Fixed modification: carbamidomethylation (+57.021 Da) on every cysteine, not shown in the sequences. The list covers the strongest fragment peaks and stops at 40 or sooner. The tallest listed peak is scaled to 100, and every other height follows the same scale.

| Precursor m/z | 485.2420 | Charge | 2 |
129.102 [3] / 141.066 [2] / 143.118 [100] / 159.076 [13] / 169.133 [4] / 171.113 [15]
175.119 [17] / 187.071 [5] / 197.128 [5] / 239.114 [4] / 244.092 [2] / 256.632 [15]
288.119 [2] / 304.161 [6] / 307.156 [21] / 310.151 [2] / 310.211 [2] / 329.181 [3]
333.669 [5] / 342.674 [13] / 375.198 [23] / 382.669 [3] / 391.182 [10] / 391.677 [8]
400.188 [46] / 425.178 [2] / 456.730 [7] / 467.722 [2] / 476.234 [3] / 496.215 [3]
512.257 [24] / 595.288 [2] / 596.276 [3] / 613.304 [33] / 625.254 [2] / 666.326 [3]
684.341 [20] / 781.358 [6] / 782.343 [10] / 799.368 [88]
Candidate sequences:
1. GLDATHAER 99%
Mods: none; Calculated mass: 968.4676 Da; Precursor error: +1.9 ppm; Backbone bonds with an ion: 8 of 8; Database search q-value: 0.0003; Source protein: Alpha-crystallin A chain (CRYAA, P02489); Neutral mass: 968.469 Da; Peptide ends: one end was not made by the enzyme
Assigned peaks: a(2) 143.12, y(7) 799.37, y(7) 2+ 400.19, y(5) 613.30, y(4) 512.26, y(3) 375.20, y(5) 2+ 307.16, y(6) 684.34, y(1) 175.12, b(2) 171.11, y(4) 2+ 256.63, y(6) 2+ 342.67, internal DA-CO 159.08, y(7)-H2O 2+ 391.18, y(7)-NH3 782.34, y(7)-NH3 2+ 391.68, y(8) 2+ 456.73, y(7)-H2O 781.36, y(2) 304.16, internal DA 187.07, internal TH 239.11, parent-H2O 2+ 476.23, y(5)-NH3 596.28, b(7) 666.33, internal DATH 425.18, internal ATH 310.15, internal DAT 288.12, b(6) 595.29

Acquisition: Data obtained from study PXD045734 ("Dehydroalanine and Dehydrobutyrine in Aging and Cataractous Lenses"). The sample was prepared from Homo sapiens. Cleaved with trypsin. Instrument and fragmentation method: Q Exactive, HCD.